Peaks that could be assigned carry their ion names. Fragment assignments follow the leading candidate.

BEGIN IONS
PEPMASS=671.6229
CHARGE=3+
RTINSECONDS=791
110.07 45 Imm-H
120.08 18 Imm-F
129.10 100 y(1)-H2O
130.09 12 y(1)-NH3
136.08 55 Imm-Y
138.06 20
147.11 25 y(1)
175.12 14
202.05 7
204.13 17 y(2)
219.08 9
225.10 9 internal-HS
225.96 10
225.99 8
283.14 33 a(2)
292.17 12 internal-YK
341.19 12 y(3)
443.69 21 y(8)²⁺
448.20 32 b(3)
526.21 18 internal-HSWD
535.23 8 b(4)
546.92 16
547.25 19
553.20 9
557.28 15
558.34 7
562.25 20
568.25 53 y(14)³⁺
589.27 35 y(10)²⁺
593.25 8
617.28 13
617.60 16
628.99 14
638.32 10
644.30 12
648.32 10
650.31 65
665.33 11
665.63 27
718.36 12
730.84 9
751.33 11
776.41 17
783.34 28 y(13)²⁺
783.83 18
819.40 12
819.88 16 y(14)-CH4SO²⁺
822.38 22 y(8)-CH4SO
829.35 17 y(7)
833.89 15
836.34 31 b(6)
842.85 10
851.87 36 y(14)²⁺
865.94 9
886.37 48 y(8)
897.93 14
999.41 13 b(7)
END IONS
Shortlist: {"YFHSWDYKGPEDM[Oxidation]HGK": "very strong, 99%"}
PTMs: oxidation on M13; Calculated monoisotopic mass: 2011.8523 Da; Error: -2.7 ppm; Cleavages seen: 10 of 15; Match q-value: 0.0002; Neutral mass: 2011.847 Da; Stretches of unproven order: Y1-F2, W5-D6, P10-M13

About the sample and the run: The sample under study is from Scophthalmus maximus. Sample details: material: liver lipid droplets; time: 48 hours post-injection; treatment: PBS injection (control). Digestion was done with trypsin. Recorded with HCD fragmentation (instrument: Q Exactive HF).